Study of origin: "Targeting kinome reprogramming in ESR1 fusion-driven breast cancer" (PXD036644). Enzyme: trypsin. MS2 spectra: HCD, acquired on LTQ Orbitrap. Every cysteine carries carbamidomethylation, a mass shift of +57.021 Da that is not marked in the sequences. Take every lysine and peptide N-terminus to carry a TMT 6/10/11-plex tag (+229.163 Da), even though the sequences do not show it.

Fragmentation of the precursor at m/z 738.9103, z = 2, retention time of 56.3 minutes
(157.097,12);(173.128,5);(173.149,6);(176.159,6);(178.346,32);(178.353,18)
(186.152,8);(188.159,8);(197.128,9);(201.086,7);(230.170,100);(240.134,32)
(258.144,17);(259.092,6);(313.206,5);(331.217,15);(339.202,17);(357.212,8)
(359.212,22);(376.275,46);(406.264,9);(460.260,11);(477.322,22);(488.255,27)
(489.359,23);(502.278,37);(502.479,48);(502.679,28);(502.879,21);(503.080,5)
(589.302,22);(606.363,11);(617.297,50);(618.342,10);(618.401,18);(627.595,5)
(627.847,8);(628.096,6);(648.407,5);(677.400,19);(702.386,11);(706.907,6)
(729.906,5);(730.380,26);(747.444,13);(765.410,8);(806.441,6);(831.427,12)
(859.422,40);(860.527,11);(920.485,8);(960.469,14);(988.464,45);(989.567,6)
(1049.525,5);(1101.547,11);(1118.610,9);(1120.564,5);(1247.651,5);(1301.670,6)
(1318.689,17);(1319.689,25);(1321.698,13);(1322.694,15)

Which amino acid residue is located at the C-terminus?
Residue: lysine (K).

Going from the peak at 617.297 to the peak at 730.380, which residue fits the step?
Between the peaks lies a gap of 113.083, matching leucine or isoleucine (L/I), for which the residue mass is 113.084.

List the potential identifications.
EEELEELK
Confidence: 0.99

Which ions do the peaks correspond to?
230.170	cleaved tag
331.217	a(1)+
359.212	b(1)+
376.275	y(1)+
460.260	a(2)+
488.255	b(2)+
489.359	y(2)+
589.302	a(3)+
617.297	b(3)+
618.401	y(3)+
702.386	a(4)+
729.906	prec-H2O++
730.380	b(4)+
747.444	y(4)+
831.427	a(5)+
859.422	b(5)+
860.527	y(5)+
960.469	a(6)+
988.464	b(6)+
989.567	y(6)+
1101.547	b(7)+
1118.610	y(7)+

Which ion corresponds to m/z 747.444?
The signal at m/z 747.444 corresponds to y(4)+, namely the last 4 residues (EELK), charge 1+.

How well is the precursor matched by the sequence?
The calculated value is m/z 738.9135, and the resulting error is -4.4 ppm.

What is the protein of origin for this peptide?
PSME3-interacting protein (Psme3ip1, Q91WE2, Mus musculus), residues 106 to 113.

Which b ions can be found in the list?
b1, b2, b3, b4, b5, b6 and b7.